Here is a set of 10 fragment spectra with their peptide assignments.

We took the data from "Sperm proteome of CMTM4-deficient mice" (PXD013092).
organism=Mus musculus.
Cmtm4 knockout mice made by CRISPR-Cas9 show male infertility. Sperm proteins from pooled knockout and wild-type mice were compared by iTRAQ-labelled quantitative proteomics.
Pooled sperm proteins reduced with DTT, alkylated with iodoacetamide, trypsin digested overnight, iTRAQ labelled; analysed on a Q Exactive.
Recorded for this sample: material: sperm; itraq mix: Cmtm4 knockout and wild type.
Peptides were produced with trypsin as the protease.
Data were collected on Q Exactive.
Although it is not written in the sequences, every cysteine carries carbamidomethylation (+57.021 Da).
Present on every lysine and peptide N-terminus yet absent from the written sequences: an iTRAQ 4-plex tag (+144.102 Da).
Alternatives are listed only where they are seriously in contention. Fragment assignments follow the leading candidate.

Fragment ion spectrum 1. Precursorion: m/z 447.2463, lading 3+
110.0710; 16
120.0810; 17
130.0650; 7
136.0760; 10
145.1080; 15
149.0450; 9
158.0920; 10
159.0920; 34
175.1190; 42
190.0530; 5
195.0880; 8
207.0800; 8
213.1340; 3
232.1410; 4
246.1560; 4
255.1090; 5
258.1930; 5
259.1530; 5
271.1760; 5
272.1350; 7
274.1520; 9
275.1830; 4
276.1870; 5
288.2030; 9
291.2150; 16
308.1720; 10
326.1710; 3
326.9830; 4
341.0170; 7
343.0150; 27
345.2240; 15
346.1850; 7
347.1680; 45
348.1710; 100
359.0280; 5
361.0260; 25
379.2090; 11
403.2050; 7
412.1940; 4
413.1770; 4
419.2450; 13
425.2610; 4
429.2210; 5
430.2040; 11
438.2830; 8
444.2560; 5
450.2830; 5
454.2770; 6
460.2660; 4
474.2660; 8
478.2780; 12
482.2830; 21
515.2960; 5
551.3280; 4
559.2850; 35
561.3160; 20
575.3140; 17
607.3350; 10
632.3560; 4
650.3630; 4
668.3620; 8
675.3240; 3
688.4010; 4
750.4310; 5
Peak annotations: y1 +R at 175.1190, y2 +L at 288.2030, y3 +H at 425.2610, y3 2+ at 213.1340, y4 +G at 482.2830, y5 +W at 668.3620, b1 +E at 274.1520, b3 +IG at 444.2560, b4 +D at 559.2850, y1-NH3 at 158.0920, y2-NH3 at 271.1760, y5-NH3 2+ at 326.1710, a1 at 246.1560, internal GHL at 308.1720, imm(H) at 110.0710, imm(W) at 159.0920, intact tag at 145.1080
Sequences that fit:
1) EIGDLWGHLR 0.99

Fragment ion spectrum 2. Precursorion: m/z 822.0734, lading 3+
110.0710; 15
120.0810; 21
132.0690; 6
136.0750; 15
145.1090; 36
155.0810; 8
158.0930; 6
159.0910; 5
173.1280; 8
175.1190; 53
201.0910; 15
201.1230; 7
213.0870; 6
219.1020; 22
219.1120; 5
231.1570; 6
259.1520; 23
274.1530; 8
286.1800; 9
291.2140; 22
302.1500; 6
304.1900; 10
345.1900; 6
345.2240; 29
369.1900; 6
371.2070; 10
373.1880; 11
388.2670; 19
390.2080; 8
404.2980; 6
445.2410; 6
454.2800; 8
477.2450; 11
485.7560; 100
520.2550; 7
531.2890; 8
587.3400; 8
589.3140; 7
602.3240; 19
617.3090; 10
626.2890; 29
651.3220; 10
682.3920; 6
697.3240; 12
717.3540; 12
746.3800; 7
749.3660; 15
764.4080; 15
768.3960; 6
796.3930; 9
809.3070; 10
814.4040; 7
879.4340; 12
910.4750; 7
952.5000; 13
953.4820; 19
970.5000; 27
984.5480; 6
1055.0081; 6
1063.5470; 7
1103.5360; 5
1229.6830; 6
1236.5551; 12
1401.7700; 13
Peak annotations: y1 +R at 175.1190, y3 +AV at 345.2240, y5 +AD at 531.2890, y6 +A at 602.3240, y7 +D at 717.3540, y9 +PR at 970.5000, y9 2+ at 485.7560, y19 2+ at 1055.0081, y20 2+ +P at 1103.5360, b1 +N at 259.1520, y1-NH3 at 158.0930, y9-H2O at 952.5000, y9-NH3 at 953.4820, y9-NH3 2+ at 477.2450, a1 at 231.1570, internal PG at 155.0810, internal DP at 213.0870, internal FA at 219.1120, internal PGF at 302.1500, internal DPR at 369.1900, internal PGFA at 373.1880, internal PGFAF at 520.2550, internal PPGFAF at 617.3090, internal PRDAAD at 626.2890, imm(F) at 120.0810, intact tag at 145.1090
Sequences that fit:
1) NPPGFAFVEFEDPRDAADAVR 0.90

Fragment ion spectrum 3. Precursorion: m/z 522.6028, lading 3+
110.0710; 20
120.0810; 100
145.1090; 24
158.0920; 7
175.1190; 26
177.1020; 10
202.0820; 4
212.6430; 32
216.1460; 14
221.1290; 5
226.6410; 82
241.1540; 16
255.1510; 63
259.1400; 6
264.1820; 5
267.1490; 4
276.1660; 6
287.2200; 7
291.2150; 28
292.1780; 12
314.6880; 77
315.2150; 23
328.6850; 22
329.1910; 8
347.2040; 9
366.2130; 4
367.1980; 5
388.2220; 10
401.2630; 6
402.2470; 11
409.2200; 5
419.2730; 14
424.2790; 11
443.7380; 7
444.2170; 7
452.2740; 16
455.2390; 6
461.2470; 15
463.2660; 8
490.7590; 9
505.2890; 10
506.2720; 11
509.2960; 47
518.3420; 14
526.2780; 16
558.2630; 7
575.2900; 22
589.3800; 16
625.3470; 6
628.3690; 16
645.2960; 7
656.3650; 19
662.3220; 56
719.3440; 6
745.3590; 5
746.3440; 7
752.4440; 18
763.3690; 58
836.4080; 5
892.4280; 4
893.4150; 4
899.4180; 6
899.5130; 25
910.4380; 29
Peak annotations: y1 +R at 175.1190, y2 +T at 276.1660, y3 +A at 347.2040, y4 +N at 461.2470, y5 +N at 575.2900, y6 +S at 662.3220, y7 +T at 763.3690, y8 +F at 910.4380, b1 +A at 216.1460, b2 +V at 315.2150, b3 +H at 452.2740, b3 2+ at 226.6410, b4 +G at 509.2960, b4 2+ at 255.1510, b5 +F at 656.3650, b5 2+ at 328.6850, y1-NH3 at 158.0920, y2-NH3 at 259.1400, y3-H2O at 329.1910, y4-NH3 at 444.2170, y5-NH3 at 558.2630, y6-NH3 at 645.2960, y7-H2O at 745.3590, y7-NH3 at 746.3440, y8-H2O at 892.4280, y8-NH3 at 893.4150, b7-H2O 2+ at 443.7380, a2 at 287.2200, a3 at 424.2790, a5 at 628.3690, internal SN at 202.0820, imm(H) at 110.0710, imm(F) at 120.0810, intact tag at 145.1090
Sequences that fit:
1) AVHGFFTSNNATR 0.99

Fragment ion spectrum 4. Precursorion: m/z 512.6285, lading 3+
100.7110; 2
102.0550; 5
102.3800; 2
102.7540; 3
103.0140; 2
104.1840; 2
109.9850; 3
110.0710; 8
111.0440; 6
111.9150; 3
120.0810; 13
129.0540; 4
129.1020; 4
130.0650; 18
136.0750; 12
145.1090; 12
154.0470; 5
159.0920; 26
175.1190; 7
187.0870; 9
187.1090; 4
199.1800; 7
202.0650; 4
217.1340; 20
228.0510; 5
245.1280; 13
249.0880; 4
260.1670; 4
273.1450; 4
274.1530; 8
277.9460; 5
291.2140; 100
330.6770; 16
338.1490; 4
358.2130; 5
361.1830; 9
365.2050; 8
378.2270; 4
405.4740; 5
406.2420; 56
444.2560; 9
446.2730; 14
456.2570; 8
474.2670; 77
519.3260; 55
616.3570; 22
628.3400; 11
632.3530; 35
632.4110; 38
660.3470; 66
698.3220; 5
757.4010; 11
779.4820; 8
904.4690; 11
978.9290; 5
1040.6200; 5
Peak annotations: y1 +K at 291.2140, y2 +D at 406.2420, y3 +I at 519.3260, y3 2+ at 260.1670, y4 +L at 632.4110, y5 +F at 779.4820, b1 +E at 274.1530, b2 +S at 361.1830, b3 +L at 474.2670, b4 +W at 660.3470, b5 +P at 757.4010, b6 +F at 904.4690, b3-H2O at 456.2570, a3 at 446.2730, a4 at 632.3530, internal PF-CO at 217.1340, internal PF at 245.1280, internal PFL at 358.2130, imm(E) at 102.0550, imm(F) at 120.0810, imm(W) at 159.0920, intact tag at 145.1090
Sequences that fit:
1) ESLWPFLIDK 0.99

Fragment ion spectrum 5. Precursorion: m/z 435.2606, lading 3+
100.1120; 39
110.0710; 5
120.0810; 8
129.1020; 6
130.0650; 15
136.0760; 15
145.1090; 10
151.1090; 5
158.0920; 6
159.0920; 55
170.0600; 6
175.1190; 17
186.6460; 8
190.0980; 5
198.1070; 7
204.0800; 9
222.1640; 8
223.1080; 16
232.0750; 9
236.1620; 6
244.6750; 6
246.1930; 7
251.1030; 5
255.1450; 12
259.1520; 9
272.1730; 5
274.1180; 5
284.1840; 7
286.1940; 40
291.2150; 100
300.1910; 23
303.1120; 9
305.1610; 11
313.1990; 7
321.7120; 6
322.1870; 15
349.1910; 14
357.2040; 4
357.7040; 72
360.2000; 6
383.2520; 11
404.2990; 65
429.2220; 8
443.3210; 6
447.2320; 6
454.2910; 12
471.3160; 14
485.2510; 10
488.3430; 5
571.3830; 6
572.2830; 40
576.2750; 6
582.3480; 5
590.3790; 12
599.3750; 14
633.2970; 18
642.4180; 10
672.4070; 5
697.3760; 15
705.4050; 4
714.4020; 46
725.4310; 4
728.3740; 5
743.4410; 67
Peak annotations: y1 +K at 291.2150, y2 +L at 404.2990, y3 +W at 590.3790, y4 +D at 705.4050, b1 2+ +R at 151.1090, b3 +VA at 471.3160, b3 2+ at 236.1620, b4 +Q at 599.3750, b4 2+ at 300.1910, b5 +D at 714.4020, b5 2+ at 357.7040, b2-NH3 at 383.2520, b3-NH3 at 454.2910, b4-NH3 at 582.3480, b5-NH3 at 697.3760, b5-NH3 2+ at 349.1910, a3 at 443.3210, a4 at 571.3830, imm(W) at 159.0920, intact tag at 145.1090
Sequences that fit:
1) RVAQDWLK 0.99

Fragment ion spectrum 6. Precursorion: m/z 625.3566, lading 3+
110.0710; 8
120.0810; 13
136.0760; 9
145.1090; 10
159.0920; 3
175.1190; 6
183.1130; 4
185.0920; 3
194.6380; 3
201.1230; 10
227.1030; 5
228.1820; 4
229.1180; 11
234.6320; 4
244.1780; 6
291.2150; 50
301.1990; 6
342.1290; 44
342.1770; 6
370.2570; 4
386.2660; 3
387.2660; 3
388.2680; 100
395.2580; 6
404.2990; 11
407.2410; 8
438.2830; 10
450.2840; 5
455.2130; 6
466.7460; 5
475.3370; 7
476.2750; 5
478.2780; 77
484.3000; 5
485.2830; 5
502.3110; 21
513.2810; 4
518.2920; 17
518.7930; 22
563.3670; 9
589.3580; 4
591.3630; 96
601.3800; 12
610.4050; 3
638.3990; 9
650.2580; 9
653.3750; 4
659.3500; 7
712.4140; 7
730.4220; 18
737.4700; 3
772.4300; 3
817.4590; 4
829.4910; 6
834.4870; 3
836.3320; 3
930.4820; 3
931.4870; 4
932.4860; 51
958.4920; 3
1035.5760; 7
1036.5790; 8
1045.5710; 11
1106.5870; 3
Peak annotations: y1 +K at 291.2150, y2 +P at 388.2680, y2 2+ at 194.6380, y3 +N at 502.3110, y4 +V at 601.3800, y5 +E at 730.4220, y6 +V at 829.4910, b1 +V at 244.1780, b2 +Y at 407.2410, b3 +A at 478.2780, b4 +L at 591.3630, b6 +PE at 817.4590, b7 +D at 932.4860, b8 +L at 1045.5710, y2-H2O at 370.2570, y3-H2O at 484.3000, y3-NH3 at 485.2830, y5-H2O at 712.4140, a3 at 450.2840, a4 at 563.3670, internal DL-CO at 201.1230, internal PE at 227.1030, internal DL at 229.1180, internal PED at 342.1290, internal LPED at 455.2130, imm(Y) at 136.0760, intact tag at 145.1090
Sequences that fit:
1) VYALPEDLVEVNPK 0.99

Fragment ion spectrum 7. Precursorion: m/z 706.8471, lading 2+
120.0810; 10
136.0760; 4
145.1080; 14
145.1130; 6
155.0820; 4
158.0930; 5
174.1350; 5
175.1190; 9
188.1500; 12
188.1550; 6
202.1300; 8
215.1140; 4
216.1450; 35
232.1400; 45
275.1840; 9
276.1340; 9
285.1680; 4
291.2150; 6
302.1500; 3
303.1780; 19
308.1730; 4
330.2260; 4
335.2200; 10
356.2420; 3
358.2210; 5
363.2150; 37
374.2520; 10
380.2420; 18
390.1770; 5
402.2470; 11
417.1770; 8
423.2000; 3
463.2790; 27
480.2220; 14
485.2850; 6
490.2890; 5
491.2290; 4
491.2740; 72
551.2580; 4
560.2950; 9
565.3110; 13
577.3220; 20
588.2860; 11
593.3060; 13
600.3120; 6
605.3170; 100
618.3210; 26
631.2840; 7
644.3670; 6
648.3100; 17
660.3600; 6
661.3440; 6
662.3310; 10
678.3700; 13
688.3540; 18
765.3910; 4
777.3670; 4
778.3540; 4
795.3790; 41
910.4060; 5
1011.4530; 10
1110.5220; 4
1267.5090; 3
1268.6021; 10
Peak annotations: y1 +R at 175.1190, y2 +G at 232.1400, y5 +GFD at 551.2580, y6 +P at 648.3100, y7 +F at 795.3790, y8 +D at 910.4060, y9 +T at 1011.4530, y10 +V at 1110.5220, b1 +G at 202.1300, b2 +T at 303.1780, b3 +V at 402.2470, b5 +TD at 618.3210, b6 +F at 765.3910, y1-NH3 at 158.0930, y2-NH3 at 215.1140, y6-NH3 at 631.2840, y7-H2O at 777.3670, y7-NH3 at 778.3540, b2-H2O at 285.1680, b4-H2O at 485.2850, b5-H2O at 600.3120, a1 at 174.1350, a2 at 275.1840, a3 at 374.2520, internal FPG at 302.1500, internal DFPG at 417.1770, imm(F) at 120.0810, intact tag at 145.1080
Sequences that fit:
1) GTVTDFPGFDGR 0.99

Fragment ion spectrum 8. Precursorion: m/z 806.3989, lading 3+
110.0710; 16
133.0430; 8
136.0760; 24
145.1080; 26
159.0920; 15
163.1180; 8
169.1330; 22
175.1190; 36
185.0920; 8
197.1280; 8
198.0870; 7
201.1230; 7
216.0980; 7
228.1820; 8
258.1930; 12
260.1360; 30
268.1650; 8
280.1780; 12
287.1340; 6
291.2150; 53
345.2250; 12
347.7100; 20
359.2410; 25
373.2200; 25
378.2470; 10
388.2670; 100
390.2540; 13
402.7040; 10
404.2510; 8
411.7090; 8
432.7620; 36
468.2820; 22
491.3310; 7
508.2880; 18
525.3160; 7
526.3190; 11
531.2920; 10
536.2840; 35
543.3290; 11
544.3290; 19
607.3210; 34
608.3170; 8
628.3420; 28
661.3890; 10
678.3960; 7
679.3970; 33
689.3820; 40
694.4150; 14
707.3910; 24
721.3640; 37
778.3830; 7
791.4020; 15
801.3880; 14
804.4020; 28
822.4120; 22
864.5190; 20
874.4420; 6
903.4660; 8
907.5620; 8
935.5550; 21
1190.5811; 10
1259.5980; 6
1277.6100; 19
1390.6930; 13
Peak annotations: y1 +R at 175.1190, b1 +D at 260.1360, b2 +L at 373.2200, b3 +Y at 536.2840, b4 +A at 607.3210, b5 +N at 721.3640, b6 +T at 822.4120, b6-H2O at 804.4020, b7-H2O at 903.4660, a2 at 345.2250, a3 at 508.2880, internal GGT-H2O at 198.0870, internal GGT at 216.0980, internal ANT at 287.1340, imm(Y) at 136.0760, intact tag at 145.1080
Sequences that fit:
1) DLYANTVLSGGTTMYPDIADR 0.90

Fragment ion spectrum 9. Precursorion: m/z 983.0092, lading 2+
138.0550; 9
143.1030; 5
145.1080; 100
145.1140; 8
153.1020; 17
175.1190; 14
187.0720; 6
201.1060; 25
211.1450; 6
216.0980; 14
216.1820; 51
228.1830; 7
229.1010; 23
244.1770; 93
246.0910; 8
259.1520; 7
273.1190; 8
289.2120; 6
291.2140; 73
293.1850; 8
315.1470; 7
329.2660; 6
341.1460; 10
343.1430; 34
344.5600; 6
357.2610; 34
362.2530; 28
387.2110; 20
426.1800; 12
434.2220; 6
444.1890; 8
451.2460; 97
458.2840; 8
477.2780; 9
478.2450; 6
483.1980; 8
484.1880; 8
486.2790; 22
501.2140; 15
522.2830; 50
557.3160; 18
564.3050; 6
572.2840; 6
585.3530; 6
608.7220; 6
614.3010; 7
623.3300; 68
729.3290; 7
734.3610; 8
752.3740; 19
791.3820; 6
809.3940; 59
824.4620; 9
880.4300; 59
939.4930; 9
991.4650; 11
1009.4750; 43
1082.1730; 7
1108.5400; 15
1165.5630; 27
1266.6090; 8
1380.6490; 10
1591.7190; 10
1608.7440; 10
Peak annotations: y1 +K at 291.2140, y2 +C at 451.2460, y3 +A at 522.2830, y4 +T at 623.3300, y5 +E at 752.3740, y6 +G at 809.3940, y7 +A at 880.4300, y8 +E at 1009.4750, y9 +V at 1108.5400, y10 +G at 1165.5630, y11 +T at 1266.6090, y12 +N at 1380.6490, y14 +PM at 1608.7440, b1 +V at 244.1770, b2 +L at 357.2610, b4 +PM at 585.3530, y2-NH3 at 434.2220, y5-H2O at 734.3610, y6-H2O at 791.3820, y8-H2O at 991.4650, y14-NH3 at 1591.7190, a1 at 216.1820, a2 at 329.2660, internal GE at 187.0720, internal PM-CO at 201.1060, internal LP at 211.1450, internal NT at 216.0980, internal PM at 229.1010, internal MN at 246.0910, internal NTG at 273.1190, internal PMN at 343.1430, internal PMNT at 444.1890, internal PMNTG at 501.2140, intact tag at 145.1080
Sequences that fit:
1) VLPMNTGVEAGETACK 0.99

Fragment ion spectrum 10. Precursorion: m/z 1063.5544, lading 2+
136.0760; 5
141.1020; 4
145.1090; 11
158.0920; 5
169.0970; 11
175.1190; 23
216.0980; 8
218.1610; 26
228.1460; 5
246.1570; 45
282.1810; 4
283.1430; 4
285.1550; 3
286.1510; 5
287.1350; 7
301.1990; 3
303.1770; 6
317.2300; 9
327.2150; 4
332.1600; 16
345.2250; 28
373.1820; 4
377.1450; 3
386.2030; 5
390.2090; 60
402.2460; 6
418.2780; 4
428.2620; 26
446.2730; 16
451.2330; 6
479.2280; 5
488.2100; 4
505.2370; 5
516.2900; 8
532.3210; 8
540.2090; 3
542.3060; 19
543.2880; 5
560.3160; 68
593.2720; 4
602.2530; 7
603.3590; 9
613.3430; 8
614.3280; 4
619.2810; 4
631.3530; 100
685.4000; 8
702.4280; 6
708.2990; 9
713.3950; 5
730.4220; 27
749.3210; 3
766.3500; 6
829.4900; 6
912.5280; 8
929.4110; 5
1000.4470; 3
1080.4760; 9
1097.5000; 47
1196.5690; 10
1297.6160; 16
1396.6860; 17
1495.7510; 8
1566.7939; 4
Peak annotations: y1 +R at 175.1190, y2 +Q at 303.1770, y3 +S at 390.2090, y4 +D at 505.2370, y5 +N at 619.2810, y6 +F at 766.3500, y7 +Y at 929.4110, y8 +A at 1000.4470, y9 +P at 1097.5000, y10 +V at 1196.5690, y11 +T at 1297.6160, y12 +V at 1396.6860, y13 +V at 1495.7510, y14 +A at 1566.7939, b1 +T at 246.1570, b2 +V at 345.2250, b3 +T at 446.2730, b4 +N at 560.3160, b5 +A at 631.3530, b6 +V at 730.4220, b7 +V at 829.4900, y1-NH3 at 158.0920, y2-NH3 at 286.1510, y3-NH3 at 373.1820, y4-NH3 at 488.2100, y5-NH3 at 602.2530, y6-NH3 at 749.3210, y9-NH3 at 1080.4760, b2-H2O at 327.2150, b3-H2O at 428.2620, b4-H2O at 542.3060, b4-NH3 at 543.2880, b5-H2O at 613.3430, b5-NH3 at 614.3280, b6-NH3 at 713.3950, b8-H2O at 912.5280, a1 at 218.1610, a2 at 317.2300, a3 at 418.2780, a4 at 532.3210, a5 at 603.3590, a6 at 702.4280, internal PA-CO at 141.1020, internal PA at 169.0970, internal TN at 216.0980, internal NAV at 285.1550, internal TNA at 287.1350, internal PAY at 332.1600, internal FND at 377.1450, internal VTNA at 386.2030, internal PAYF at 479.2280, internal YFND at 540.2090, internal PAYFN at 593.2720, internal PAYFND at 708.2990, imm(Y) at 136.0760, intact tag at 145.1090
Sequences that fit:
1) TVTNAVVTVPAYFNDSQR 0.99